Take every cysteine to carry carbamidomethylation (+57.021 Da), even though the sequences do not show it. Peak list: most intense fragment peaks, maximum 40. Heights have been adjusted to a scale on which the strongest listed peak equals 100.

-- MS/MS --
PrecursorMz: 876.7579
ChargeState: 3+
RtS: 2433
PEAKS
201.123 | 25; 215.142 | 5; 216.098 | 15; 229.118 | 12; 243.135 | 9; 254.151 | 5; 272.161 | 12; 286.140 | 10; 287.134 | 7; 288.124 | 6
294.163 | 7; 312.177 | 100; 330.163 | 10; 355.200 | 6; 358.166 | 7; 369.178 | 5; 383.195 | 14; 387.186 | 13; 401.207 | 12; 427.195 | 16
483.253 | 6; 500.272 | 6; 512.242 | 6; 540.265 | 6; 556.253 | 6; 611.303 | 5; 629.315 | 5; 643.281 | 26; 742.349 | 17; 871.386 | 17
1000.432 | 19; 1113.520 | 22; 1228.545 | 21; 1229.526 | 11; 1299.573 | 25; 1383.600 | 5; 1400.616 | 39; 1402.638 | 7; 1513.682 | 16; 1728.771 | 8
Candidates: {"TAVDLESLASQLTADLQ(deam)EVSEDHR": "98%"}
Mods: deamidation on Q17; Molecular formula: C109H178N30O45; Calculated monoisotopic mass: 2627.2562 Da; Explained intensity: 78%; Cleavages seen: 14 of 23; Protein: Retinol-binding protein 3 (Rbp3, P49194); Organism: Mus musculus; Neutral mass: 2627.252 Da
Peak assignments:
ion	m/z
int SL	201.123
int SQ	216.098
int DL	229.118
int LE	243.135
b3-18	254.151
b3	272.161
int AVD	286.140
int ASQ	287.134
y2	312.177
b4-18	369.178
b4	387.186
y7-18^2	427.195
b5	500.272
y4	556.253
b6-18	611.303
b6	629.315
y5	643.281
y6	742.349
y7	871.386
y8	1000.432
y9	1113.520
y10	1228.545
y11	1299.573
y12-17	1383.600
y12	1400.616

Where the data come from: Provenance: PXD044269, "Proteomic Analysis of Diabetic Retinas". The sample was prepared from Mus musculus. Sample conditions: strain: C57BL/6J; material: retina; extract: global proteome (no glycan enrichment). Proteolytic enzyme: trypsin. Recorded with HCD fragmentation (instrument: LTQ Orbitrap Velos).